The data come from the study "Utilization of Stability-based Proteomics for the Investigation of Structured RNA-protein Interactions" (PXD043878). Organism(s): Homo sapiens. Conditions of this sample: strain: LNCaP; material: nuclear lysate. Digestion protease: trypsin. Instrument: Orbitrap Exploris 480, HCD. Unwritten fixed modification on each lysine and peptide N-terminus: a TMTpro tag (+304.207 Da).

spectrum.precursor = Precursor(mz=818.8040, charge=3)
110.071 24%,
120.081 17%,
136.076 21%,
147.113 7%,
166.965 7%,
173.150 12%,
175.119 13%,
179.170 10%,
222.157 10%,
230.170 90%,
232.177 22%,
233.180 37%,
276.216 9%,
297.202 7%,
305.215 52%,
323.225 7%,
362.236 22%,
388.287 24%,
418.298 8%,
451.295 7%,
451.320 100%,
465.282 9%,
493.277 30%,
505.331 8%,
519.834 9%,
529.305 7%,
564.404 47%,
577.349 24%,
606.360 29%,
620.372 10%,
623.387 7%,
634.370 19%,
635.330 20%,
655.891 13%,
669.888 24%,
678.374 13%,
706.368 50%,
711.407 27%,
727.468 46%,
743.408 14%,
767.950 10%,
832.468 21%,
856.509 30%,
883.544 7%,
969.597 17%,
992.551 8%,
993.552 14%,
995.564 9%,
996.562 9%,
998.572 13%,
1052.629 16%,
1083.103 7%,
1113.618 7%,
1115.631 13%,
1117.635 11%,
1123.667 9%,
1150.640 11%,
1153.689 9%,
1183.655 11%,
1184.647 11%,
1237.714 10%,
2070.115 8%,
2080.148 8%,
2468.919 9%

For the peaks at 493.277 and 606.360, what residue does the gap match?
A residue mass of 113.084, that of leucine or isoleucine (L/I), matches the observed gap of 113.083.

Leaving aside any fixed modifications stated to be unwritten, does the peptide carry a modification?
Yes, this peptide has oxidation on M8.

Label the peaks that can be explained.
451.320 → y1
564.404 → y2
727.468 → y3
856.509 → y4
969.597 → y5
362.236 → b1
493.277 → b2
606.360 → b3
519.834 → b4²⁺
1153.689 → b5
577.349 → b5²⁺
634.370 → b6²⁺
669.888 → b7²⁺
743.408 → b8²⁺
1052.629 → y6-CH4SO
1123.667 → y7-CH4SO
1237.714 → y8-CH4SO
465.282 → a2
136.076 → Imm-Y
305.215 → tag ion

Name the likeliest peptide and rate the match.
GMLKDNAM[+15.9949]LEYLK
Probability correct: 99%
Alternative assignments: n/a